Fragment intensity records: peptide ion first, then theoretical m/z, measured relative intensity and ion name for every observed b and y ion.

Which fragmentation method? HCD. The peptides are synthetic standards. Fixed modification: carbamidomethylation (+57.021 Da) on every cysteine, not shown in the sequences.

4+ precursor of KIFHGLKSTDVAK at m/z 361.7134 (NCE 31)
147.113 | 999 y1
218.150 | 845 y2
242.186 | 115 b2
263.660 | 38 b4++
292.171 | 38 b5++
310.666 | 38 y6++
317.218 | 500 y3
352.533 | 231 y10+++
374.714 | 154 y7++
401.556 | 115 y11+++
432.245 | 307 y4
433.247 | 77 b12+++
439.250 | 38 y12+++
459.766 | 231 y9++
528.296 | 500 y10++
533.293 | 269 y5
564.314 | 115 b10++
583.335 | 269 b5
601.830 | 307 y11++
620.325 | 653 y6
696.419 | 38 b6
748.420 | 192 y7
861.504 | 38 y8
918.525 | 115 y9

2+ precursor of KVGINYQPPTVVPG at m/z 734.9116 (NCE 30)
173.092 | 999 y2
272.160 | 90 y3
398.276 | 30 b4
402.224 | 10 b7++
450.751 | 20 b8++
499.277 | 10 b9++
549.801 | 40 b10++
599.335 | 40 b11++
648.869 | 10 b12++
666.382 | 50 y7
675.382 | 30 b6
803.441 | 320 b7
900.494 | 30 b8
1098.594 | 70 b10
1197.663 | 190 b11
1296.731 | 330 b12

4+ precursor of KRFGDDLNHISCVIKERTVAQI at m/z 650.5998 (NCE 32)
132.102 | 885 y1
260.160 | 136 y2
285.203 | 68 b2
360.177 | 227 b6++
416.719 | 114 b7++
473.741 | 114 b8++
542.270 | 999 b9++
595.314 | 182 b15+++
598.812 | 681 b10++
604.320 | 250 b5
642.328 | 772 b11++
702.387 | 227 y12++
719.347 | 590 b6
722.344 | 386 b12++
757.067 | 477 b19+++
758.929 | 182 y13++
771.878 | 590 b13++
780.746 | 840 b20+++
816.457 | 227 y7
823.432 | 795 b21+++
824.432 | 409 y21+++
827.459 | 136 y14++
828.420 | 295 b14++
944.552 | 250 y8
946.474 | 272 b8

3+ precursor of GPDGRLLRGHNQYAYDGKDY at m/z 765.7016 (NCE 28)
182.081 | 48 y1
297.108 | 127 y2
416.180 | 32 y7++
425.203 | 63 y3
433.254 | 32 b8++
482.225 | 190 y4
483.231 | 32 b5
530.294 | 48 b10++
587.315 | 48 b11++
597.251 | 48 y5
651.345 | 95 b12++
732.876 | 143 b13++
768.395 | 333 b14++
831.352 | 16 y7
849.927 | 333 b15++
907.440 | 999 b16++
935.951 | 650 b17++
999.998 | 190 b18++
1057.512 | 32 b19++

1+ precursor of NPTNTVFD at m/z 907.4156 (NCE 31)
212.103 | 999 b2
281.113 | 430 y2
313.151 | 907 b3
427.194 | 446 b4
528.241 | 938 b5
627.310 | 230 b6

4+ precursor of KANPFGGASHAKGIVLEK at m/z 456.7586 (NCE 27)
147.113 | 30 y1
276.155 | 20 y2
279.655 | 20 b5++
308.166 | 10 b6++
314.182 | 120 b3
389.239 | 30 y3
403.903 | 30 y12+++
411.235 | 360 b4
422.910 | 60 y13+++
488.308 | 20 y4
497.806 | 30 y9++
504.284 | 70 y15+++
541.322 | 40 y10++
558.303 | 20 b5
576.840 | 30 y11++
605.351 | 120 y12++
633.862 | 999 y13++
658.413 | 20 y6
707.396 | 40 y14++
786.508 | 10 y7
857.545 | 20 y8